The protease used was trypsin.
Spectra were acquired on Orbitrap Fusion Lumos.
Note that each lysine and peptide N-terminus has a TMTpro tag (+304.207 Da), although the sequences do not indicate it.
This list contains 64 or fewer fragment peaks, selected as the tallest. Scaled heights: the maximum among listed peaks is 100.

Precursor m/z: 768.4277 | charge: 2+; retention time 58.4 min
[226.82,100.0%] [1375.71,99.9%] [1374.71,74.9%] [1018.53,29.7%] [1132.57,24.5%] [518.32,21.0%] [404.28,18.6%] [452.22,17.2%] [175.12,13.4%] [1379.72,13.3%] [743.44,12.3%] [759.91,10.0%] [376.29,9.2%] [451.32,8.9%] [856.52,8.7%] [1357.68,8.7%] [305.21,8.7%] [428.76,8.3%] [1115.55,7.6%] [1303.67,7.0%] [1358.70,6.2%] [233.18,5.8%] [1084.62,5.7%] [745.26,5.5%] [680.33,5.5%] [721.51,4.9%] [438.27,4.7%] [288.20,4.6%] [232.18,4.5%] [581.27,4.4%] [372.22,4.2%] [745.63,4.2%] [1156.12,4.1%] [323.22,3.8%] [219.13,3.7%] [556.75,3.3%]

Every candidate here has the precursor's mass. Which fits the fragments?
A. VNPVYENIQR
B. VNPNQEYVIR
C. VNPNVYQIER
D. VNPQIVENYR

VNPQIVENYR, option D. A count of matched b and y ions gives 5 for A, 6 for B, 5 for C and 11 for D.

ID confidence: 99%
Fragment annotation:
175.12  y1
305.21  intact tag
376.29  a1
404.28  b1
438.27  int. PQIV
452.22  y3
518.32  b2
581.27  y4
680.33  y5
743.44  b4
759.91  precursor-NH3++
856.52  b5
1018.53  y8
1084.62  b7
1115.55  y9-NH3
1132.57  y9